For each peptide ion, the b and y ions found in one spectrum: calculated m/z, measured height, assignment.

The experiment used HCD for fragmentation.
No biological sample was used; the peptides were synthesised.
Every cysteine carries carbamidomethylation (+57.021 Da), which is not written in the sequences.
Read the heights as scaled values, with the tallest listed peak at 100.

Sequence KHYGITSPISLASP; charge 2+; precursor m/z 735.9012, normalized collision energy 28
116.071 100 y1
203.103 92 y2
486.246 12 b4
542.793 39 b10^2
599.330 72 b5
599.335 72 b11^2
634.854 77 b12^2
678.370 55 b13^2
700.378 14 b6
787.410 23 b7
997.547 21 b9
1084.579 14 b10
1268.700 33 b12
1355.732 13 b13

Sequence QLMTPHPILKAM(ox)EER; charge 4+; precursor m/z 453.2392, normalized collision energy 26
175.119 7 y1
242.150 3 b2
304.162 6 y2
326.142 1 y5^2
368.202 29 y9^3
390.189 2 y6^2
413.889 46 y10^3
446.240 45 y11^3
446.731 11 y7^2
479.922 25 y12^3
503.273 3 y8^2
523.602 17 y13^3
551.800 100 y9^2
620.329 7 y10^2
651.277 5 y5
668.856 14 y11^2
719.380 6 y12^2
779.372 3 y6
892.456 5 y7
1102.593 2 y9

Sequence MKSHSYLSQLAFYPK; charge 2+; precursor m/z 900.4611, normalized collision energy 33
147.113 15 y1
244.166 100 y2
260.143 5 b2
347.175 4 b3
407.229 27 y3
467.726 1 b8^2
484.234 8 b4
531.755 6 b9^2
554.297 9 y4
571.266 5 b5
588.298 15 b10^2
623.816 18 b11^2
625.334 8 y5
697.350 5 b12^2
727.377 9 y12^2
734.329 4 b6
738.419 5 y6
770.893 9 y13^2
778.882 2 b13^2
834.941 5 y14^2
847.413 6 b7
866.477 3 y7
934.445 3 b8
953.509 11 y8
1062.504 6 b9
1066.593 8 y9
1175.588 6 b10
1229.656 11 y10
1246.625 10 b11
1316.688 16 y11
1393.693 13 b12
1453.747 3 y12
1540.779 4 y13
1556.757 14 b13

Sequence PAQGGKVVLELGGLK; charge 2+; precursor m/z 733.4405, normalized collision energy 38
147.113 100 y1
169.097 56 b2
260.197 22 y2
297.156 44 b3
317.218 32 y3
354.177 27 b4
374.240 86 y4
411.199 6 b5
487.324 50 y5
539.294 21 b6
585.366 8 y12^2
616.366 42 y6
638.362 19 b7
649.396 7 y13^2
684.914 25 y14^2
729.451 56 y7
737.430 11 b8
828.519 61 y8
927.587 50 y9
979.557 9 b10
1055.682 11 y10
1112.704 13 y11
1169.725 44 y12
1206.684 6 b13
1297.784 5 y13
1368.821 6 y14

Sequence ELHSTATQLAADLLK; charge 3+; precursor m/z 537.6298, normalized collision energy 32
147.113 20 y1
187.144 4 y3^2
243.134 3 b2
260.197 13 y2
370.682 5 b7^2
372.237 2 y7^2
373.281 9 y3
380.193 10 b3
434.712 2 b8^2
467.225 6 b4
488.308 14 y4
559.345 52 y5
568.273 6 b5
630.382 100 y6
639.310 17 b6
740.357 13 b7
743.466 44 y7
868.416 12 b8
871.525 3 y8

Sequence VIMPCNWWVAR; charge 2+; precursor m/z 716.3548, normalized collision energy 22
175.119 2 y1
213.160 52 b2
246.156 3 y2
344.200 17 b3
531.304 2 y4
544.758 100 y8^2
610.279 84 y9^2
666.821 1 y10^2
831.426 2 y6
991.457 2 y7
1088.509 72 y8
1219.550 15 y9

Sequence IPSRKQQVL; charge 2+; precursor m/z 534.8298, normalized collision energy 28
132.102 2 y1
211.144 4 b2
231.170 4 y2
355.719 2 b6^2
359.229 2 y3
419.748 16 b7^2
429.761 2 y7^2
469.283 64 b8^2
478.288 100 y8^2
487.287 2 y4
582.372 5 b5
710.431 7 b6
838.489 6 b7
858.516 10 y7
937.558 2 b8
955.568 23 y8

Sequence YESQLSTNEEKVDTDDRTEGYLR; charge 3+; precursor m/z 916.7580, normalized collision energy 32
175.119 13 y1
288.203 2 y2
293.113 56 b2
380.145 14 b3
447.743 11 y7^2
505.257 34 y8^2
508.204 11 b4
508.288 15 y4
613.294 24 y10^2
621.288 6 b5
670.807 8 y11^2
720.342 10 y12^2
738.378 5 y6
784.389 14 y13^2
848.910 11 y14^2
894.479 8 y7
913.432 11 y15^2
970.453 15 y16^2
1009.506 10 y8
1020.977 29 y17^2
1052.453 2 b9
1056.472 25 b18^2
1064.493 100 y18^2
1121.035 42 y19^2
1185.064 4 y20^2
1225.581 10 y10
1228.580 25 y21^2
1523.686 3 b13

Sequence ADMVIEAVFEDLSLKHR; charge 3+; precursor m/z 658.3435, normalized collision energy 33
175.119 29 y1
312.178 15 y2
318.112 31 b3
417.180 15 b4
440.273 15 y3
499.275 5 y8^2
553.357 4 y4
572.809 15 y9^2
622.343 27 y10^2
640.389 16 y5
657.862 100 y11^2
722.383 24 y12^2
753.473 9 y6
778.925 37 y13^2
828.459 6 y14^2
868.500 16 y7
997.543 26 y8
1144.611 32 y9
1243.679 6 y10

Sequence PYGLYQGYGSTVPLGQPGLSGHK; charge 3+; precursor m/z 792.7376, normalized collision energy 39
147.113 12 y1
261.123 12 b2
284.172 17 y2
318.145 44 b3
341.193 13 y3
348.195 5 y7^2
412.225 5 y8^2
428.225 25 y4
431.229 25 b4
541.309 6 y5
545.804 6 y11^2
594.292 16 b5
598.331 13 y6
695.383 100 y7
722.351 12 b6
779.372 15 b7
823.442 3 y8
880.464 20 y9
942.436 5 b8
999.457 3 b9
1090.600 25 y11

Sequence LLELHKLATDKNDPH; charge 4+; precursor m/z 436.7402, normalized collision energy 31
156.077 47 y1
227.175 8 b2
253.130 100 y2
305.651 2 y5^2
356.218 2 b3
367.732 1 b6^2
368.156 2 y3
380.200 5 y10^3
413.688 2 y7^2
425.886 4 y11^3
449.207 1 y8^2
463.581 5 y12^3
482.199 6 y4
497.944 2 b13^3
505.749 1 y9^2
506.595 6 y13^3
544.290 12 y14^3
569.796 7 y10^2
610.294 3 y5
638.326 8 y11^2
694.868 5 y12^2
725.321 3 y6
734.456 2 b6
759.389 4 y13^2
826.369 3 y7
897.406 2 y8
1010.490 2 y9
1138.585 1 y10